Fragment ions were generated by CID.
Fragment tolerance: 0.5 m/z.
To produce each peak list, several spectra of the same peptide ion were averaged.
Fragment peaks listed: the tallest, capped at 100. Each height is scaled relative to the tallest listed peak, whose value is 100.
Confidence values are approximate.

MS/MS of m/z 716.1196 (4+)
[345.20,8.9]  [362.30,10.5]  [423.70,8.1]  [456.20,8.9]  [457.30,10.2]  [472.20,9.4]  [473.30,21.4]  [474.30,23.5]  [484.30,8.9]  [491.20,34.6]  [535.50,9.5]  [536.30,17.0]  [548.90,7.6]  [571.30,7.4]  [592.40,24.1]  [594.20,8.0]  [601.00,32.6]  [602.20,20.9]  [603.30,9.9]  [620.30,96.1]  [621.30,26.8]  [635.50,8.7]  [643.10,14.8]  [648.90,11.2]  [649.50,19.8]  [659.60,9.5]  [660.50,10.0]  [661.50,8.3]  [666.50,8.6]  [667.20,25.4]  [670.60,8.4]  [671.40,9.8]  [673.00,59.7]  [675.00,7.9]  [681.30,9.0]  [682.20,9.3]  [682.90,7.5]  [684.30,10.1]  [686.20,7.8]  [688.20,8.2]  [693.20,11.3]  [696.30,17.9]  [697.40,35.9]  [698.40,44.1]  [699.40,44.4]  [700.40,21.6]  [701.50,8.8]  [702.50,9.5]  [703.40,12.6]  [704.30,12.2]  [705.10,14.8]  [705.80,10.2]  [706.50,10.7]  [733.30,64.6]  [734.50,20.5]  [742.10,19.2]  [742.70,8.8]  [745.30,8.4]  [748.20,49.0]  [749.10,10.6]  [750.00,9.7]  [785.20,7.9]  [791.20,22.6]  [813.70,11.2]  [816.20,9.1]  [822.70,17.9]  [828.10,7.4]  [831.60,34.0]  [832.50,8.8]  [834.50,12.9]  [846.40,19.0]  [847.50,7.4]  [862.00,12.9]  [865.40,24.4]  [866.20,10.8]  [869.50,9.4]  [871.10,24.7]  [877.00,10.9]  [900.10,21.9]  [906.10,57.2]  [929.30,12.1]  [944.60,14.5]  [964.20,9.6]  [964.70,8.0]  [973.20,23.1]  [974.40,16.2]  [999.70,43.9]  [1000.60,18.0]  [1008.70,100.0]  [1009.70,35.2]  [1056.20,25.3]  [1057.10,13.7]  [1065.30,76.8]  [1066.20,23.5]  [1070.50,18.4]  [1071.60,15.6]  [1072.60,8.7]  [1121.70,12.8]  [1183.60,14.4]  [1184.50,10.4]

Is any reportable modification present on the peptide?
None to report.

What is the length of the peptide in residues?
It has 25 residues.

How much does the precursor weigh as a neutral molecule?
Take the m/z, subtract 1.00728, multiply what remains by 4, and you get 2860.449 Da.

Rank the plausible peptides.
QPNFTEKLELPSLQDFGALLEEQSK - 0.99

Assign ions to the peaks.
362.30 → y3+
491.20 → y4+
620.30 → y5+
733.30 → y6+
846.40 → y7+
682.90 → y12++
831.60 → y15++
601.00 → b10++
649.50 → b11++
813.70 → b14++
871.10 → b15++
944.60 → b16++
973.20 → b17++
1008.70 → b18++
1065.30 → b19++
571.30 → b5-NH3+
1070.50 → b9-NH3+
1183.60 → b10-NH3+
999.70 → b18-H2O++
1121.70 → b20++ or y10+
621.30 → y5+ 13C
847.50 → y7+ 13C
1071.60 → b9-NH3+ 13C
1184.50 → b10-NH3+ 13C

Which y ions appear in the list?
y3, y4, y5, y6, y7, y12 and y15.